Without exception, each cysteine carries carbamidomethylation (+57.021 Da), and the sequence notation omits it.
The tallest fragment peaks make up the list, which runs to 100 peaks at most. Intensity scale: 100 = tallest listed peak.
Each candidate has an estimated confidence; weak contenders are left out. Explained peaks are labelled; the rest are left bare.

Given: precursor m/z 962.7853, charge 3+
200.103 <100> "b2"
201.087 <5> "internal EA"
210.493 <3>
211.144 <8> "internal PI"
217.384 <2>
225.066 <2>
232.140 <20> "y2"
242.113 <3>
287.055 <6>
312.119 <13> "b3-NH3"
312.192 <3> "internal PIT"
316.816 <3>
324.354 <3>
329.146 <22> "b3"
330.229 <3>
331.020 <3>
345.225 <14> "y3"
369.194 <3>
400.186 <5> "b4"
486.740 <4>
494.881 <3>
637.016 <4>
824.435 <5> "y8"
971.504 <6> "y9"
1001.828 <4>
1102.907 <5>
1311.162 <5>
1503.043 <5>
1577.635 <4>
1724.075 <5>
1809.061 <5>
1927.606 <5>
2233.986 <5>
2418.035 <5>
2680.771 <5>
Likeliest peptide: AQEAPITSFTGTYMSDSQFGGHIDIGR
Confidence: strong
Other candidates: -
Modifications: none
Formula: C125H188N34O43S
Monoisotopic mass: 2885.3290 Da
Error: +1.7 ppm
Matched intensity: 68%
Backbone bonds with an ion: 7 of 26
Residues whose order the peaks leave open: A1-Q2, P5-Q18, G20-D24, G26-R27

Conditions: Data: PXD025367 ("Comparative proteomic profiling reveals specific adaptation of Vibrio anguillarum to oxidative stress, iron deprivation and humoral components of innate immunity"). Source species: Vibrio anguillarum. Enzymatic digestion was performed using trypsin. Instrument = Q Exactive; fragmentation = HCD.